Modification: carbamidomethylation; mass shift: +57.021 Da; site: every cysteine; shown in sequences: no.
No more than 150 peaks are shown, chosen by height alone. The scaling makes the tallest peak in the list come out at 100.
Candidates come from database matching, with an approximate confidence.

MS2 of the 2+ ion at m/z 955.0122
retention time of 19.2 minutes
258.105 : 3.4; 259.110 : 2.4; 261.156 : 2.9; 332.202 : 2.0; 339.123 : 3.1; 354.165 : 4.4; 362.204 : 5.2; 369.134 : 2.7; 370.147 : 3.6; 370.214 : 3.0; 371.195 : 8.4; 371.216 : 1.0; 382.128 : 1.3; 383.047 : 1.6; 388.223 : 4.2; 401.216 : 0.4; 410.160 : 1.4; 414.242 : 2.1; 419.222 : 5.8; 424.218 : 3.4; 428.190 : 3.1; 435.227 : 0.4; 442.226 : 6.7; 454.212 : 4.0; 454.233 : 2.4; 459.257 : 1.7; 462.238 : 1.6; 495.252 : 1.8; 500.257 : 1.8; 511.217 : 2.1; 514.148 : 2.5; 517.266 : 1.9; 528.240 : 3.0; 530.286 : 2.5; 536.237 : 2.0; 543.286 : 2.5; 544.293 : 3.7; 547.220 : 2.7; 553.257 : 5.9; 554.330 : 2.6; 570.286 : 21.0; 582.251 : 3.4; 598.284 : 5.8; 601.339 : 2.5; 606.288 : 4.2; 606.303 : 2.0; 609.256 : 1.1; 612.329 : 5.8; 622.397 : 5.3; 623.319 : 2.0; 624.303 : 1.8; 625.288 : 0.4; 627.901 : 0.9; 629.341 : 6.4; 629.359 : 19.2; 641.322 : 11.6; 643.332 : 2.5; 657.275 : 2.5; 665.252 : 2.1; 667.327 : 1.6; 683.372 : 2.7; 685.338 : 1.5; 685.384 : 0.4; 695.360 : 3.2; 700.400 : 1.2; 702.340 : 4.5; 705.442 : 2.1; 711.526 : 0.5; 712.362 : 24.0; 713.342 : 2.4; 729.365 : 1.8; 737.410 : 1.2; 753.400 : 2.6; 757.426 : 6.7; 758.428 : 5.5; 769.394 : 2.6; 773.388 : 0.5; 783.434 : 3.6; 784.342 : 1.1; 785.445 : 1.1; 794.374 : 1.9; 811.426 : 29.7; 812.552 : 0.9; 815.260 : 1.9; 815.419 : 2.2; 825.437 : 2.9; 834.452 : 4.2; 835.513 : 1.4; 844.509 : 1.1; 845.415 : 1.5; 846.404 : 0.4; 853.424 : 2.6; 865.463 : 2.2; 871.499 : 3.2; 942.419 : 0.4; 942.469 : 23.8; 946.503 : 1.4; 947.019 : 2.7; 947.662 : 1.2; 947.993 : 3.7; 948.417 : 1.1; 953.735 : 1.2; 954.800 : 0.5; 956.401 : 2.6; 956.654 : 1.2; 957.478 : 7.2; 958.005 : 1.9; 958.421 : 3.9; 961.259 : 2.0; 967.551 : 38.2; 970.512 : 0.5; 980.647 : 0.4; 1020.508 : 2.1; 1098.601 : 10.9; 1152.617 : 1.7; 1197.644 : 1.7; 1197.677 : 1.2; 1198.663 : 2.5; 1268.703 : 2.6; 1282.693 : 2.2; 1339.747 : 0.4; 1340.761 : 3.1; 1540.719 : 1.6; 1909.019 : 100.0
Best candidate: LQEAGAAAVMPLGAPIGTNK, probability 99%
Elemental formula: C83H141N23O26S
Error: -2.1 ppm
Explained intensity: 64%
Bonds covered: 14 of 19
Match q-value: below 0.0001
Protein's organism: Akkermansia muciniphila
Observed mass: 1908.010 Da
Residues whose order the peaks leave open: L1-Q2, G5-A6, P11-L12, P15-I16, N19-K20
Fragment assignments:
m/z 261.16: y2
m/z 354.17: b3-NH3
m/z 362.20: y3
m/z 371.20: b3
m/z 401.22: y4-H2O
m/z 419.22: y4
m/z 424.22: b4-H2O
m/z 442.23: b4
m/z 553.26: b6-NH3
m/z 570.29: b6
m/z 612.33: y6-NH3
m/z 623.32: b7-H2O
m/z 624.30: b7-NH3
m/z 629.36: y6
m/z 641.32: b7
m/z 683.37: y7-NH3
m/z 700.40: y7
m/z 712.36: b8
m/z 757.43: y8
m/z 758.43: y8 isotope
m/z 783.43: a9
m/z 811.43: b9
m/z 825.44: y18-H2O++
m/z 834.45: y18++
m/z 942.47: b10
m/z 946.50: precursor-NH3++
m/z 967.55: y10
m/z 1098.60: y11
m/z 1152.62: b12
m/z 1197.68: y12
m/z 1268.70: y13
m/z 1339.75: y14
m/z 1909.02: precursor

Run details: Sample from Akkermansia muciniphila ATCC BAA-835. Experimental condition: strain: ATCC BAA-835; treatment: monoculture; medium: BHI base medium; material: cell pellet; time: 24 h. The proteins were cleaved with trypsin. Data were collected on timsTOF Pro.